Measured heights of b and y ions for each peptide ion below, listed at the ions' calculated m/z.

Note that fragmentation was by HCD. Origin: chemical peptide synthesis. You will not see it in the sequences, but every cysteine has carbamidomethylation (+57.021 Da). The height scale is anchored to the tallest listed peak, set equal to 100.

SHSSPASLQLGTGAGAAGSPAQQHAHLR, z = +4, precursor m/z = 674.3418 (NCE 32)
1. (175.119,14) = y1
2. (225.098,34) = b2
3. (284.130,2) = b6++
4. (288.203,10) = y2
5. (312.130,7) = b3
6. (327.646,6) = b7++
7. (382.204,4) = y10+++
8. (384.188,24) = b8++
9. (399.162,12) = b4
10. (425.262,15) = y3
11. (445.241,2) = y7++
12. (448.217,12) = b9++
13. (480.760,3) = y8++
14. (496.299,16) = y4
15. (504.759,11) = b10++
16. (510.262,3) = y16+++
17. (529.286,53) = y9++
18. (533.270,11) = b11++
19. (567.252,17) = b6
20. (572.802,18) = y10++
21. (583.794,5) = b12++
22. (601.313,55) = y11++
23. (633.358,19) = y5
24. (636.831,57) = y12++
25. (647.823,3) = b14++
26. (654.284,44) = b7
27. (672.350,29) = y13++
28. (676.334,5) = b15++
29. (700.861,100) = y14++
30. (736.379,36) = y15++
31. (761.417,14) = y6
32. (764.890,52) = y16++
33. (767.368,28) = b8
34. (815.414,26) = y17++
35. (843.925,73) = y18++
36. (889.475,9) = y7
37. (895.427,63) = b9
38. (900.467,24) = y19++
39. (960.512,6) = y8
40. (964.496,4) = y20++
41. (1008.511,11) = b10
42. (1057.565,46) = y9
43. (1065.532,6) = b11
44. (1144.597,6) = y10
45. (1201.619,19) = y11
46. (1272.656,7) = y12

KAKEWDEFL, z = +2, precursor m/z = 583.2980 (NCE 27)
1. (132.102,33) = y1
2. (200.139,8) = b2
3. (279.170,75) = y2
4. (322.182,2) = b5++
5. (328.234,9) = b3
6. (379.695,13) = b6++
7. (408.213,3) = y3
8. (444.217,25) = b7++
9. (457.277,8) = b4
10. (517.751,69) = b8++
11. (523.240,2) = y4
12. (643.356,12) = b5
13. (709.319,3) = y5
14. (758.383,30) = b6
15. (838.362,2) = y6
16. (887.426,100) = b7
17. (966.457,10) = y7
18. (1034.494,46) = b8
19. (1037.494,18) = y8

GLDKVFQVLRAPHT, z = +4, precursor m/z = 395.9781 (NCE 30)
1. (120.066,20) = y1
2. (171.113,26) = b2
3. (257.124,14) = y2
4. (347.703,8) = y6++
5. (354.177,14) = y3
6. (397.238,20) = y7++
7. (414.235,4) = b4
8. (425.214,4) = y4
9. (432.591,18) = y11+++
10. (444.253,9) = b8++
11. (461.267,68) = y8++
12. (470.933,40) = y12+++
13. (513.303,22) = b5
14. (534.801,100) = y9++
15. (578.846,4) = b10++
16. (581.315,13) = y5
17. (584.335,74) = y10++
18. (648.383,4) = y11++
19. (694.399,33) = y6
20. (793.468,37) = y7
21. (921.526,21) = y8
22. (1068.595,6) = y9

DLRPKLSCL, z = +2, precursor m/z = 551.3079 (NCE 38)
1. (132.102,35) = y1
2. (229.118,17) = b2
3. (292.133,82) = y2
4. (305.687,3) = b5++
5. (362.229,14) = b6++
6. (379.165,12) = y3
7. (385.219,100) = b3
8. (405.745,22) = b7++
9. (437.252,30) = y7++
10. (482.272,9) = b4
11. (485.761,17) = b8++
12. (493.794,23) = y8++
13. (610.367,75) = b5
14. (620.344,5) = y5
15. (717.396,25) = y6
16. (723.451,48) = b6
17. (810.483,33) = b7
18. (873.497,15) = y7

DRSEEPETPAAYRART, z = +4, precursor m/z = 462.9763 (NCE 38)
1. (120.066,11) = y1
2. (272.135,13) = b2
3. (276.167,2) = y2
4. (302.503,8) = y8+++
5. (309.130,2) = b5++
6. (333.688,2) = y5++
7. (347.204,4) = y3
8. (359.167,9) = b3
9. (369.206,3) = y6++
10. (404.725,18) = y7++
11. (411.551,6) = y11+++
12. (453.251,100) = y8++
13. (488.210,61) = b4
14. (503.775,52) = y9++
15. (568.296,30) = y10++
16. (616.823,22) = y11++
17. (617.253,71) = b5
18. (843.348,10) = b7

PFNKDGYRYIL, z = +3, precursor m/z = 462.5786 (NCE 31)
1. (132.102,86) = y1
2. (245.128,30) = b2
3. (301.650,16) = b5++
4. (359.171,18) = b3
5. (489.743,54) = b8++
6. (514.282,48) = y8++
7. (564.350,31) = y4
8. (571.275,64) = b9++
9. (627.817,13) = b10++
10. (644.838,48) = y10++
11. (784.435,99) = y6
12. (899.462,100) = y7
13. (1027.557,32) = y8

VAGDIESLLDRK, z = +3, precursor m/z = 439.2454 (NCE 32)
1. (147.113,6) = y1
2. (152.111,2) = y2++
3. (171.113,31) = b2
4. (228.134,2) = b3
5. (266.166,2) = y4++
6. (303.214,41) = y2
7. (322.708,3) = y5++
8. (343.161,7) = b4
9. (366.224,8) = y6++
10. (418.241,27) = y3
11. (430.745,11) = y7++
12. (456.245,2) = b5
13. (487.287,23) = y8++
14. (531.325,59) = y4
15. (544.801,10) = y9++
16. (573.312,30) = y10++
17. (608.830,33) = y11++
18. (644.409,31) = y5
19. (731.441,100) = y6
20. (860.484,75) = y7
21. (973.568,7) = y8
22. (1088.595,3) = y9
23. (1145.616,1) = y10

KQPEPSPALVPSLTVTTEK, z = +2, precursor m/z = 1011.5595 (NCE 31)
1. (147.113,8) = y1
2. (257.161,13) = b2
3. (276.155,6) = y2
4. (354.214,2) = b3
5. (377.203,11) = y3
6. (478.251,23) = y4
7. (483.256,17) = b4
8. (524.295,2) = b10++
9. (577.319,9) = y5
10. (580.309,1) = b5
11. (667.341,5) = b6
12. (678.393,18) = y13++
13. (721.909,2) = y14++
14. (723.404,4) = b14++
15. (770.435,18) = y15++
16. (823.462,1) = b16++
17. (835.431,3) = b8
18. (878.483,3) = y8
19. (883.483,22) = y17++
20. (938.507,7) = b18++
21. (947.512,3) = y18++
22. (948.515,7) = b9
23. (975.536,100) = y9
24. (1047.583,24) = b10
25. (1074.604,21) = y10
26. (1187.688,8) = y11
27. (1258.725,4) = y12
28. (1344.752,2) = b13
29. (1355.778,24) = y13
30. (1442.810,4) = y14
31. (1445.800,2) = b14
32. (1539.863,34) = y15
33. (1544.868,3) = b15
34. (1668.905,1) = y16
35. (1765.958,17) = y17

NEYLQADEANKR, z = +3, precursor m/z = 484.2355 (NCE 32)
1. (175.119,46) = y1
2. (244.093,37) = b2
3. (244.651,7) = y4++
4. (303.214,9) = y2
5. (309.172,13) = y5++
6. (366.685,15) = y6++
7. (402.204,37) = y7++
8. (407.156,18) = b3
9. (417.257,14) = y3
10. (466.233,55) = y8++
11. (488.294,27) = y4
12. (522.775,67) = y9++
13. (604.307,48) = y10++
14. (617.337,38) = y5
15. (668.828,10) = y11++
16. (732.363,64) = y6
17. (803.401,100) = y7
18. (931.459,47) = y8
19. (1044.543,5) = y9